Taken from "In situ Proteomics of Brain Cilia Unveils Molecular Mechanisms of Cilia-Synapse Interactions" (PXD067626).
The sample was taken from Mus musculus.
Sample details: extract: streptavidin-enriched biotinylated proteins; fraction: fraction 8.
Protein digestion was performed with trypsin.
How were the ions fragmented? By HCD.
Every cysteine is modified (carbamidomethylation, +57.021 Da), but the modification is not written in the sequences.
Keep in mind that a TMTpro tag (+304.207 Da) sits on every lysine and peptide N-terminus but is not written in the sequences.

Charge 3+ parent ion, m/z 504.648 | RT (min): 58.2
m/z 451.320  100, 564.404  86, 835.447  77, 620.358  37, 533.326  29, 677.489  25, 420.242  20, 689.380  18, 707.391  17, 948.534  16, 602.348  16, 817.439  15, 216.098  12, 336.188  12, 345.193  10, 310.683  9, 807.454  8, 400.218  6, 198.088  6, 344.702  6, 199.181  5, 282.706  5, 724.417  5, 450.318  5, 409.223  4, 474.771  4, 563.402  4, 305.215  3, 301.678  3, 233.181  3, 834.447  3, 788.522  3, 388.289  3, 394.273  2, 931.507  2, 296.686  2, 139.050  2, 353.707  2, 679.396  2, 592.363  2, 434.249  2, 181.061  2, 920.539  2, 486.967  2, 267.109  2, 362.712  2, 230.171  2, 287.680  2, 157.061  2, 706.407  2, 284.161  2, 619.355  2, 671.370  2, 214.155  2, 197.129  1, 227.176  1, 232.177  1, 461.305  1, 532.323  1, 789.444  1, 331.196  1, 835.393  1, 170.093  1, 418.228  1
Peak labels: y1 = 451.320; y2 = 564.404; y2 2+ = 282.706; y3 = 677.489; b1 = 420.242; b2 = 533.326; b3 = 620.358; b4 = 707.391; b5 = 835.447; b6 = 948.534; y4-NH3 = 788.522; b3-H2O = 602.348; b4-H2O = 689.380; b5-H2O = 817.439; b6-NH3 = 931.507; a3 = 592.363; a4 = 679.396; a5 = 807.454; a6 = 920.539; int(SQ-H2O) = 198.088; int(LL-CO) = 199.181; int(SQ) = 216.098; int(LL) = 227.176; whole tag = 305.215
Proposed sequence: DLSSQLLK
Confidence: 99%
Also possible: none in contention
Formula: C55[13C]14H120N12[15N]4O20 | Theoretical neutral mass: 1510.9216 Da | Matched intensity: 81% | Backbone bonds with an ion: 7 of 7 | Observed mass: 1510.922 Da | Order taken from the database: none